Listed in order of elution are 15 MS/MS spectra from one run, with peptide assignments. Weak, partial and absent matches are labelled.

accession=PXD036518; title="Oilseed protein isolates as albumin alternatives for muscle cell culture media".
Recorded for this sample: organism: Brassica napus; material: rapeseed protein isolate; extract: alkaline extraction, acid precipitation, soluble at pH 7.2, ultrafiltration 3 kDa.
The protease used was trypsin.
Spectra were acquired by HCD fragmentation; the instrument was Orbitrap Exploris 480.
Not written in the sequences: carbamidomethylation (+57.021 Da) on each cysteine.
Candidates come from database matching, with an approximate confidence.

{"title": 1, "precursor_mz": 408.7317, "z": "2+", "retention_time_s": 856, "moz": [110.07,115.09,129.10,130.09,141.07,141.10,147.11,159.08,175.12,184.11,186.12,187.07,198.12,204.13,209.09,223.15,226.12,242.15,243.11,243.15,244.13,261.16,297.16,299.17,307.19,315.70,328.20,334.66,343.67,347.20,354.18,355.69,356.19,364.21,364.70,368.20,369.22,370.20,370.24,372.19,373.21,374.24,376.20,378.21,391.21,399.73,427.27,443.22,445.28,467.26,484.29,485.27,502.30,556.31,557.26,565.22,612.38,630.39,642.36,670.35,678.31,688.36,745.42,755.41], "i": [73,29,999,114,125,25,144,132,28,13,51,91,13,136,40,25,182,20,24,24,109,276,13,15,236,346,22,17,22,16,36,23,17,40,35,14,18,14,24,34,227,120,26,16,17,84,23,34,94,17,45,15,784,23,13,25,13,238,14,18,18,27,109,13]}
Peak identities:
- 147.11: y1 +K
- 204.13: y2 +G
- 261.16: y3 +G
- 374.24: y4 +L
- 445.28: y5 +A
- 502.30: y6 +G
- 630.39: y7 +K
- 315.70: y7(2+)
- 745.42: y8 +D
- 373.21: y8(2+)
- 187.07: b2 +AD
- 372.19: b4 +KG
- 443.22: b5 +A
- 556.31: b6 +L
- 670.35: b8 +GG
- 129.10: y1-H2O
- 130.09: y1-NH3
- 186.12: y2-H2O
- 243.15: y3-H2O
- 244.13: y3-NH3
- 485.27: y6-NH3
- 307.19: y7-NH3(2+)
- 364.21: y8-H2O(2+)
- 364.70: y8-NH3(2+)
- 297.16: b3-H2O
- 354.18: b4-H2O
- 159.08: a2
- 642.36: a8
- 399.73: precursor-H2O(2+)
- 242.15: int. GAL
- 299.17: int. GALG
- 370.24: int. KGAL
Likeliest peptide: ADKGALGGK
P(correct): 0.90
Other candidates: none
Elemental formula: C34H61N11O12
Bond coverage: 8 of 8

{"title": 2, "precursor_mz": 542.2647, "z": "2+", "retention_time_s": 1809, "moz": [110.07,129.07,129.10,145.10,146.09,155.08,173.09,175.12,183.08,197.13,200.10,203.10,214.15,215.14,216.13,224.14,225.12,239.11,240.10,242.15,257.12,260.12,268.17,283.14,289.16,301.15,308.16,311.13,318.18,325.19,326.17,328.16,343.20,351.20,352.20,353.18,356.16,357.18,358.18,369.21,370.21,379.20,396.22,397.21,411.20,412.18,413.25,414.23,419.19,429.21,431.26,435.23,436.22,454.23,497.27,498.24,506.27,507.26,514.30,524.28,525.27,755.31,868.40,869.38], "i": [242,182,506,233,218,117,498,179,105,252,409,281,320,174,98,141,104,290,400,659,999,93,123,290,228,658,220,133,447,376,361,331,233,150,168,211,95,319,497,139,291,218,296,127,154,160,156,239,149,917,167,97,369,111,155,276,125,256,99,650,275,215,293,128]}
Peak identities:
- 175.12: y1 +R
- 755.31: y5
- 868.40: y6 +L
- 216.13: b2 +SK
Likeliest peptide: SKLCEYQR
P(correct): 0.35
Other candidates: anything else (0.65)

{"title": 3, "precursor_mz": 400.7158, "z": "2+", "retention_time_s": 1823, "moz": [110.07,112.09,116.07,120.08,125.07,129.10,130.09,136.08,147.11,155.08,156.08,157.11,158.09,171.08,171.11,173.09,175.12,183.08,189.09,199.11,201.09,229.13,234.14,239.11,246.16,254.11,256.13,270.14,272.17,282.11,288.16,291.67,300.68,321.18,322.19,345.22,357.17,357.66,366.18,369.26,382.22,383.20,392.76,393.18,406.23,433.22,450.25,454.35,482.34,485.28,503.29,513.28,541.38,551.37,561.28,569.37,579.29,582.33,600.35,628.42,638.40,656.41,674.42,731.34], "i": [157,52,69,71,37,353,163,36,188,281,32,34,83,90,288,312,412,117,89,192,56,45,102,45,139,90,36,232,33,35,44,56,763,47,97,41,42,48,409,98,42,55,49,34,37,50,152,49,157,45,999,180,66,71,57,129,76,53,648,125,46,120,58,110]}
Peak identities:
- 175.12: y1 +R
- 246.16: y2 +A
- 345.22: y3 +V
- 503.29: y5 +TG
- 600.35: y6 +P
- 300.68: y6(2+)
- 201.09: b2 +EA
- 157.11: y1-H2O
- 158.09: y1-NH3
- 229.13: y2-NH3
- 485.28: y5-H2O
- 582.33: y6-H2O
- 291.67: y6-H2O(2+)
- 183.08: b2-H2O
- 173.09: a2
- 270.14: a3
- 171.11: int. VA
- 199.11: int. PT
- 256.13: int. PTG
- 112.09: R-NH3 immonium
Likeliest peptide: EAPTGVAR
P(correct): 0.85
Other candidates: anything else (0.15)
Elemental formula: C33H57N11O12
Bond coverage: 5 of 7
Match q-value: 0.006

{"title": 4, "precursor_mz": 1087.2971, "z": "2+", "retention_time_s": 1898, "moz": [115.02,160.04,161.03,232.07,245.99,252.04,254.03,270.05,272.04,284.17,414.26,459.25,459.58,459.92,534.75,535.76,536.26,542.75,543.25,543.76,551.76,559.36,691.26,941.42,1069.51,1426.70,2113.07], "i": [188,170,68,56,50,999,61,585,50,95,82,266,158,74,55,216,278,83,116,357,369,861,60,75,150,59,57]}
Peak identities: nothing assigned
Likeliest peptide: unknown

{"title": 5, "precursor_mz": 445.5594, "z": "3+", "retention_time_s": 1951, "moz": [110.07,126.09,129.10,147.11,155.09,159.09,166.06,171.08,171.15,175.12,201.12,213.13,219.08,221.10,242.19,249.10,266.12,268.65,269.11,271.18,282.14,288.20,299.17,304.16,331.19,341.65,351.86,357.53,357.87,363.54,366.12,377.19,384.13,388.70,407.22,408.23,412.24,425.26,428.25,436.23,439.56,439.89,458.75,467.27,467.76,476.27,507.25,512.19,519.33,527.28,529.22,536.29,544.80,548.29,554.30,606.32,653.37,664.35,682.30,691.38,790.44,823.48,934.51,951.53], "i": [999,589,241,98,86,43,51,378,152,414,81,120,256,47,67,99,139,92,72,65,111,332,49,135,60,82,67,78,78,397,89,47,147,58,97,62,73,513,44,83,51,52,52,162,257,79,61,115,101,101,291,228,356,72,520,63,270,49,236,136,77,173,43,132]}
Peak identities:
- 175.12: y1 +R
- 288.20: y2 +L
- 425.26: y3 +H
- 213.13: y3(2+)
- 653.37: y5 +LD
- 682.30: b5
- 341.65: b5(2+)
- 271.18: y2-NH3
- 408.23: y3-NH3
- 439.56: precursor-H2O(3+)
- 439.89: precursor-NH3(3+)
- 110.07: H immonium
Likeliest peptide: AYFHYLDHLR
P(correct): 0.40
Other candidates: anything else (0.60)

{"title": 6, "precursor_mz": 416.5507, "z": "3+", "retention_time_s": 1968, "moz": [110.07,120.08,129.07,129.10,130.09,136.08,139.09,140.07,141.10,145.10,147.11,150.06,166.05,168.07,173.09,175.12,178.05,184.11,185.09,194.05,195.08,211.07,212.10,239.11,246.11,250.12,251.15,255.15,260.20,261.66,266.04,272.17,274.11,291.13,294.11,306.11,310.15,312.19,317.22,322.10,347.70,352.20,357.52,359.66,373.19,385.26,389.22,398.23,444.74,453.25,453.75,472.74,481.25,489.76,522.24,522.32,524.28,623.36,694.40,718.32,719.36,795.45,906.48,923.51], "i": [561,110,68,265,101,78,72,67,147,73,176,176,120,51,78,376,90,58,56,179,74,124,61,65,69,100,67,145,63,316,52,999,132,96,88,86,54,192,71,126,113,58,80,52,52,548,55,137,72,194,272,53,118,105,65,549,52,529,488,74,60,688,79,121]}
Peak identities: nothing assigned
Likeliest peptide: no reliable match

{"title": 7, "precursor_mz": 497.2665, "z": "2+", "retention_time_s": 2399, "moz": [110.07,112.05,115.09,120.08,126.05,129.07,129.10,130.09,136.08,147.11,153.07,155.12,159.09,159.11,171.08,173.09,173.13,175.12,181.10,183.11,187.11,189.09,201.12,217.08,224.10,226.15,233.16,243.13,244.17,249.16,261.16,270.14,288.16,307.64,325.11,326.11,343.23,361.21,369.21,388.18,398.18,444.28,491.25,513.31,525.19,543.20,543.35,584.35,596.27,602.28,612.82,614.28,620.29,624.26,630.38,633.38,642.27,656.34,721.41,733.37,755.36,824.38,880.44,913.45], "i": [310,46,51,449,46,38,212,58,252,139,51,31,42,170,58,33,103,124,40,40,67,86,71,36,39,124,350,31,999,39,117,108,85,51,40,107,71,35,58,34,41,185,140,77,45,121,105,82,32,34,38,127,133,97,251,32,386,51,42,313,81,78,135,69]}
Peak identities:
- 147.11: y1 +K
- 491.25: y4 +SQE
- 620.29: y5 +E
- 733.37: y6 +L
- 880.44: y7 +F
- 261.16: b2 +LF
- 129.10: y1-H2O
- 130.09: y1-NH3
- 602.28: y5-H2O
- 233.16: a2
- 120.08: F immonium
Likeliest peptide: LFLESQEK
P(correct): 0.90
Other candidates: none
Elemental formula: C45H72N10O15
Bond coverage: 5 of 7
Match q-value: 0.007

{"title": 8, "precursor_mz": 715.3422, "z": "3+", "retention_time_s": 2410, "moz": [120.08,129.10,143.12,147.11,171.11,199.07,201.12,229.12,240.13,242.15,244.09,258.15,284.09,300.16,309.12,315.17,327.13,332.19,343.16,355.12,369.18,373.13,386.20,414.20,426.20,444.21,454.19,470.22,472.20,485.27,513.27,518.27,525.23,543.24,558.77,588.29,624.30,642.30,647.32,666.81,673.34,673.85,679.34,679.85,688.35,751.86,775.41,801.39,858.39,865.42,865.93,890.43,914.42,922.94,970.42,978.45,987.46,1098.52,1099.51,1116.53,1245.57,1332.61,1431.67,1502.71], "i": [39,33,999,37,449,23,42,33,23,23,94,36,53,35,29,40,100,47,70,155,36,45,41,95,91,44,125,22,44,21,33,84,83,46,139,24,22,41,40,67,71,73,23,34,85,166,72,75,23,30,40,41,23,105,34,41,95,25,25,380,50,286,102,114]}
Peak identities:
- 147.11: y1 +K
- 332.19: y3 +GQ
- 518.27: y4 +W
- 647.32: y5 +E
- 775.41: y6 +K
- 890.43: y7 +D
- 1116.53: y9 +PE
- 558.77: y9(2+)
- 1245.57: y10 +E
- 1332.61: y11 +S
- 666.81: y11(2+)
- 1431.67: y12 +V
- 1502.71: y13 +A
- 751.86: y13(2+)
- 801.39: y14(2+) +V
- 865.42: y16(2+) +GA
- 171.11: b2 +AV
- 300.16: b3 +E
- 414.20: b4 +N
- 129.10: y1-H2O
- 258.15: y2-NH3
- 315.17: y3-NH3
- 1098.52: y9-H2O
- 1099.51: y9-NH3
- 978.45: y18-NH3(2+)
- 454.19: b5-NH3
- 525.23: b6-NH3
- 624.30: b7-NH3
- 143.12: a2
- 386.20: a4
- 201.12: int. VE-CO
- 229.12: int. VE
- 242.15: int. AVA
- 244.09: int. EN
- 343.16: int. VEN
- 470.22: int. PEDK
- 865.93: y16(2+) M+1
Likeliest peptide: AVENGAVAVSEPEDKEWGQK at M+1
P(correct): 0.90
Other candidates: none
Elemental formula: C92H143N25O34
Bond coverage: 15 of 19

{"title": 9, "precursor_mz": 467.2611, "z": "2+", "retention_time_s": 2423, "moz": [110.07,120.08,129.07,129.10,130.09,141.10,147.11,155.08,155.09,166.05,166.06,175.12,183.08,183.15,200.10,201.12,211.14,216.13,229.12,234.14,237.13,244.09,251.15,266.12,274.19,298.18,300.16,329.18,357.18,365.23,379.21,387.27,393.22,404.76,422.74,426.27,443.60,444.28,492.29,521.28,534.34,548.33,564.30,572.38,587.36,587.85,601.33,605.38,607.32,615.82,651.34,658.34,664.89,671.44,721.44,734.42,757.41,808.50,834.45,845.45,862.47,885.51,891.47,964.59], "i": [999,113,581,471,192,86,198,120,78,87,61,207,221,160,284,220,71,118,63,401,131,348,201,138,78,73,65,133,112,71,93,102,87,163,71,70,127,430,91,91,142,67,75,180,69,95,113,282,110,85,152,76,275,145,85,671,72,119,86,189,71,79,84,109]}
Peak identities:
- 175.12: y1 +R
- 274.19: y2 +V
- 387.27: y3 +L
- 534.34: y4 +F
- 605.38: y5 +A
- 734.42: y6 +E
- 862.47: y7 +Q
- 200.10: b2 +AQ
- 845.45: y7-NH3
- 422.74: y7-H2O(2+)
- 183.08: b2-NH3
- 120.08: F immonium
Likeliest peptide: AQEAFLVR
P(correct): 0.98
Other candidates: none
Elemental formula: C42H68N12O12
Bond coverage: 7 of 7
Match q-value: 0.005
Probably mixed in: AGADILHQVGVHVKPISK, 4+, precursor 468.02. Ions: b2 129.07, y1 147.11, y2 234.14, y4 444.28, y5 572.38, y6 671.44, y7 808.50, y9 964.59

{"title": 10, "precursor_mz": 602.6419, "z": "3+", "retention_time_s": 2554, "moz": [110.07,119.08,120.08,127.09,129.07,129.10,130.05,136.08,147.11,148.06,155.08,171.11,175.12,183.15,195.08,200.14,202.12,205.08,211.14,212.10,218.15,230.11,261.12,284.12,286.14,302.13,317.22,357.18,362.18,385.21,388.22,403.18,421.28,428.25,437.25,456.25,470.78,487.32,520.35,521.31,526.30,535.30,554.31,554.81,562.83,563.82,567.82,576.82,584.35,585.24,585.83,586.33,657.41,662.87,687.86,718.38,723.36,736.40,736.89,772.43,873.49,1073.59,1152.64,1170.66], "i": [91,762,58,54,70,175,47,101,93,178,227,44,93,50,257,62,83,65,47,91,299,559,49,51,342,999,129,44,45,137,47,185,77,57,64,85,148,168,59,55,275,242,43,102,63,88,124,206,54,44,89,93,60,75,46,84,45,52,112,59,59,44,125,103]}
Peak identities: nothing assigned
Likeliest peptide: no confident match

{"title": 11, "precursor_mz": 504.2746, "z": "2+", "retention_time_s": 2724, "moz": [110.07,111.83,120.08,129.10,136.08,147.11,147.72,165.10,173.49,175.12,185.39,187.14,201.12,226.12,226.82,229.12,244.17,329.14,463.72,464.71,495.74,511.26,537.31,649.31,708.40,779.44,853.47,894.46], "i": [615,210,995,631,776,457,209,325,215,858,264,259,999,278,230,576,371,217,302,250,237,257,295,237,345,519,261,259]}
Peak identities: nothing assigned
Likeliest peptide: no reliable match

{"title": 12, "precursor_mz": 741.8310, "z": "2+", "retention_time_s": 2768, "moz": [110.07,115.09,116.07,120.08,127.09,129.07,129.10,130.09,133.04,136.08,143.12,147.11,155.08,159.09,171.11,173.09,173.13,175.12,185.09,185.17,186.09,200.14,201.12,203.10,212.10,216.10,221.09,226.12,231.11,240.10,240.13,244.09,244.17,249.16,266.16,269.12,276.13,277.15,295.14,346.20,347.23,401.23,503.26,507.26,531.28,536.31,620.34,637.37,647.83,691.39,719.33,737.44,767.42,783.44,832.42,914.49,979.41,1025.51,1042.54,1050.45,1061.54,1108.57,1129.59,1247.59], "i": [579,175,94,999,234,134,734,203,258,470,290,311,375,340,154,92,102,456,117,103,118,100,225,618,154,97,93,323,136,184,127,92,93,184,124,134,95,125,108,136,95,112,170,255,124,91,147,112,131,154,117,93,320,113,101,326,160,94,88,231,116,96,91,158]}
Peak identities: nothing assigned
Likeliest peptide: unassigned

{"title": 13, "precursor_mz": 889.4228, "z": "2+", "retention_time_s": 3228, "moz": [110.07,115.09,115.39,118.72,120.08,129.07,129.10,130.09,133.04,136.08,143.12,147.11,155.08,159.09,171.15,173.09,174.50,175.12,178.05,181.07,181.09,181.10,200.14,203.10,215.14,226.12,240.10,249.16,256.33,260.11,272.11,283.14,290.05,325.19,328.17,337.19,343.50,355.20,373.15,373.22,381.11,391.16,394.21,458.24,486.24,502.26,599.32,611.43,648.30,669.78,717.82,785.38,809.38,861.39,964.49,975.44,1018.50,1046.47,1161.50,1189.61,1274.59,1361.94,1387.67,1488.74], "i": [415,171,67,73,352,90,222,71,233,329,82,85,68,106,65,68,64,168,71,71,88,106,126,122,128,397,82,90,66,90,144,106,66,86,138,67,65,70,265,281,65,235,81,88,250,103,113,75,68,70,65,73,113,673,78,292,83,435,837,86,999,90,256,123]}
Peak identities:
- 175.12: y1 +R
- 373.22: y3 +PT
- 502.26: y4 +E
- 861.39: y7 +PMM
- 975.44: y8 +N
- 1046.47: y9 +A
- 1161.50: y10 +D
- 1274.59: y11 +I
- 1387.67: y12 +I
- 391.16: b4
- 272.11: b3-H2O
- 373.15: b4-H2O
- 486.24: b5-H2O
- 599.32: b6-H2O
- 785.38: b8-H2O
- 215.14: int. TI
- 283.14: int. ANP
Likeliest peptide: GTMTIIDANPMMEPTR
P(correct): 0.90
Other candidates: none
Elemental formula: C73H124N20O25S3
Bond coverage: 9 of 15
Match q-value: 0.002
Source protein: Dirigent protein (BnaA02g21790D, A0A078GJA9)

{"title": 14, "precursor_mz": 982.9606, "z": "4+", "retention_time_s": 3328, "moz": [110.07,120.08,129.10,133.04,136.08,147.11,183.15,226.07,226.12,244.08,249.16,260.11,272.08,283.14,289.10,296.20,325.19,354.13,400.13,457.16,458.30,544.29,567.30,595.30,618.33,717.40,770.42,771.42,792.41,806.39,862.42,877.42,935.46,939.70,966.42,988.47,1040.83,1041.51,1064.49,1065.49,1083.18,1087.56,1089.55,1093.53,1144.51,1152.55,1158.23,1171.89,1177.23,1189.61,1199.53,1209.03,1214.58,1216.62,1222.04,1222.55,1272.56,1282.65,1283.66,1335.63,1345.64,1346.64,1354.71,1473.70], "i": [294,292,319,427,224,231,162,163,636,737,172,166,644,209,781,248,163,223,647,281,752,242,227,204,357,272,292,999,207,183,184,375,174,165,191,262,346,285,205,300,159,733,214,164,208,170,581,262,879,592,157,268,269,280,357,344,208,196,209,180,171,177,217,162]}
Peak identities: nothing assigned
Likeliest peptide: unknown

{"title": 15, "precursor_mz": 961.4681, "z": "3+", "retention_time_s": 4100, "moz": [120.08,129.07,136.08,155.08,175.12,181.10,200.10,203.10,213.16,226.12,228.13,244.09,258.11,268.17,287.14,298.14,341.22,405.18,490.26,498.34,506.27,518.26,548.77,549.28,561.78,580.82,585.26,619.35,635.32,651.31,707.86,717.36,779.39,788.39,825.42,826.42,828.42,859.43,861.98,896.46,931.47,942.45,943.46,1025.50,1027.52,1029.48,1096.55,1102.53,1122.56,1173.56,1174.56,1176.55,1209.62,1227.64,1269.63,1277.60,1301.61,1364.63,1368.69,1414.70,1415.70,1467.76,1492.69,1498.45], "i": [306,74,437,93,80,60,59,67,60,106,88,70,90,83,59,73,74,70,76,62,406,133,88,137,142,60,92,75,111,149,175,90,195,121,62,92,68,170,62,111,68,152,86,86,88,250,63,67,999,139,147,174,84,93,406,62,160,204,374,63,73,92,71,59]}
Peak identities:
- 175.12: y1 +R
- 506.27: y4 +PSF
- 619.35: y5 +L
- 779.39: y6 +C
- 942.45: y7 +Y
- 1029.48: y8 +S
- 1176.55: y9 +F
- 1277.60: y10 +T
- 1364.63: y11 +S
- 1492.69: y12 +Q
- 155.08: b2 +GP
- 268.17: b3 +L
- 828.42: b8
- 1027.52: b10 +AQ
- 1227.64: b12 +SL
- 1096.55: b11-H2O
- 1209.62: b12-H2O
- 120.08: F immonium
- 136.08: Y immonium
Likeliest peptide: GPLSLMTQAQSLYQSTFSYCLPSFR
P(correct): 0.99
Other candidates: none
Elemental formula: C129H196N32O39S2
Bond coverage: 15 of 24
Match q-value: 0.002